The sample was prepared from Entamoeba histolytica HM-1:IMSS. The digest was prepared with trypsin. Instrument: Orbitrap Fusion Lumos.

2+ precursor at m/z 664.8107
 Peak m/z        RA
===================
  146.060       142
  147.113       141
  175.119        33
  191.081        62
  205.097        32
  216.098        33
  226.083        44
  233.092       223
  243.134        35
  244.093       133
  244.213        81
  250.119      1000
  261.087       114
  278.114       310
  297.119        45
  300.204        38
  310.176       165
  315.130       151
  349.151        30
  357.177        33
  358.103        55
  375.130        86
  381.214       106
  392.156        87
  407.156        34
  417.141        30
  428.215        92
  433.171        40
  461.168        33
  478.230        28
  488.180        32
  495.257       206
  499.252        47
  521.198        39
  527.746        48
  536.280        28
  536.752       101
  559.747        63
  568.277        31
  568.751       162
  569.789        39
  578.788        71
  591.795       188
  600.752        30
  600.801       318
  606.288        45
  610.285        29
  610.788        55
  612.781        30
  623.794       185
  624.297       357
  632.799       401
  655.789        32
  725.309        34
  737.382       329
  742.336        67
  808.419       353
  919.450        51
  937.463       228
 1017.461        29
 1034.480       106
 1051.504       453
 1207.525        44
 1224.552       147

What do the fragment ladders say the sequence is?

The precursor at m/z 664.8107 with charge 2+ has a neutral mass of 1327.607 Da.

y ions: C-terminus first, starting mass water plus a proton (19.018):
y1 147.113: +128.095 = K
y2 310.176: +163.063 = Y
y3 381.214: +71.038 = A
y4 495.257: +114.043 = N
y5 624.297: +129.040 = E
y6 737.382: +113.085 = L/I
y7 808.419: +71.037 = A
y8 937.463: +129.044 = E
y9 1051.504: +114.041 = N
From the last y ion up to MH+: 277.11 = a gap (could be N + Y, in either order)

b series, N-terminal end first, starting from the mass of a proton (1.007):
b2 278.114: +277.107 = a gap (could be N + Y, in either order)
b3 392.156: +114.042 = N
b4 521.198: +129.042 = E

Result: (277.107 Da)NEALENAYK, incomplete where a mass is shown. Mass does not tell L from I, so L stands for either.

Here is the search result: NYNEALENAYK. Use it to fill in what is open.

277.107 Da is NY, whose residues add up to 277.106.
Peptide mass: 1327.604 Da (calculated).

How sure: firm
Ions assigned:
147.11 → y1
310.18 → y2
381.21 → y3
495.26 → y4
624.30 → y5
737.38 → y6
808.42 → y7
937.46 → y8
1051.50 → y9
278.11 → b2
392.16 → b3
521.20 → b4
478.23 → y4-NH3
606.29 → y5-H2O
919.45 → y8-H2O
1034.48 → y9-NH3
261.09 → b2-NH3
375.13 → b3-NH3
250.12 → a2
216.10 → internal-NE-CO
226.08 → internal-NE-H2O
243.13 → internal-LE
244.09 → internal-NE
297.12 → internal-NEA-H2O
315.13 → internal-NEA
349.15 → internal-NAY
357.18 → internal-LEN
407.16 → internal-YNE
428.22 → internal-NEAL